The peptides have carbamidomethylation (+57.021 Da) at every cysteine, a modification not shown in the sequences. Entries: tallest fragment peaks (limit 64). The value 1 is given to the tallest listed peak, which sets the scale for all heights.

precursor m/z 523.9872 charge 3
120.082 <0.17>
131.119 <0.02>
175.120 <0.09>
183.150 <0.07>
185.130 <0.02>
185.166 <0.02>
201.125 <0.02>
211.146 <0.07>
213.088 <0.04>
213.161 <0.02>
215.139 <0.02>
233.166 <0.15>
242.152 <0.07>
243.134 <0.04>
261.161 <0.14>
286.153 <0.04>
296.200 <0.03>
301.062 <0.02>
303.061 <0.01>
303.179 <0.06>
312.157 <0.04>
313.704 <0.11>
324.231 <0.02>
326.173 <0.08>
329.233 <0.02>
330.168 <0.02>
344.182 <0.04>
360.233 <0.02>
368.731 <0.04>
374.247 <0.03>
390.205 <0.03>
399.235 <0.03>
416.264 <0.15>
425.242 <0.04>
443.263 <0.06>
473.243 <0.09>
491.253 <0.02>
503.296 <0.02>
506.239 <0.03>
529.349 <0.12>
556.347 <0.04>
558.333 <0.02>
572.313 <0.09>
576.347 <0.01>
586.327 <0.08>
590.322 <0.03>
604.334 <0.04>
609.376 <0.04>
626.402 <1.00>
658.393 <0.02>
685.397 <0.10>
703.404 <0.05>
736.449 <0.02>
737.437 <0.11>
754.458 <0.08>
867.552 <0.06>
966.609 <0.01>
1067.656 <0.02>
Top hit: IFIETVLQPLIQR - 99%
Modified residues: none
Monoisotopic mass: 1568.9290 Da
Mass error: +6.8 ppm
Cleavages seen: 11 of 12
Source protein: Dihydroorotase, mitochondrial (PYR4, O04904)
Position in protein: 184-196
Organism: Arabidopsis thaliana
Stretches of unproven order: I1-F2
Explained peaks:
120.082 <0.17> = immonium F
131.119 <0.02> = ?
175.120 <0.09> = y1
183.150 <0.07> = int PL-CO
185.130 <0.02> = ?
185.166 <0.02> = int VL-CO
201.125 <0.02> = int TV
211.146 <0.07> = int PL
213.088 <0.04> = ?
213.161 <0.02> = int VL
215.139 <0.02> = int IE-CO
233.166 <0.15> = a2
242.152 <0.07> = int LQ
243.134 <0.04> = int IE
261.161 <0.14> = b2
286.153 <0.04> = y2-NH3
296.200 <0.03> = ?
301.062 <0.02> = ?
303.061 <0.01> = ?
303.179 <0.06> = y2
312.157 <0.04> = int ETV-H2O
313.704 <0.11> = y5^2
324.231 <0.02> = int PLI
326.173 <0.08> = int IET-H2O
329.233 <0.02> = ?
330.168 <0.02> = int ETV
344.182 <0.04> = int IET
360.233 <0.02> = ?
368.731 <0.04> = ?
374.247 <0.03> = b3
390.205 <0.03> = int FIE
399.235 <0.03> = y3-NH3
416.264 <0.15> = y3
425.242 <0.04> = ?
443.263 <0.06> = ?
473.243 <0.09> = ?
491.253 <0.02> = int FIET
503.296 <0.02> = b4
506.239 <0.03> = ?
529.349 <0.12> = y4
556.347 <0.04> = ?
558.333 <0.02> = ?
572.313 <0.09> = ?
576.347 <0.01> = ?
586.327 <0.08> = b5-H2O
590.322 <0.03> = ?
604.334 <0.04> = b5
609.376 <0.04> = y5-NH3
626.402 <1.00> = y5
658.393 <0.02> = ?
685.397 <0.10> = b6-H2O
703.404 <0.05> = b6
736.449 <0.02> = ?
737.437 <0.11> = y6-NH3
754.458 <0.08> = y6
867.552 <0.06> = y7
966.609 <0.01> = y8
1067.656 <0.02> = y9

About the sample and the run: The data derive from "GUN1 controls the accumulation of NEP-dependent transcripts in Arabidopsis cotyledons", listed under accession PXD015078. The sample was sourced from Arabidopsis thaliana. Sample details: strain: Col-0; genotype: wild type; material: seedlings (cotyledons); treatment: lincomycin; time: 6 days after sowing; extract: soluble protein fraction. The protease used was trypsin. Acquisition instrument: Q Exactive.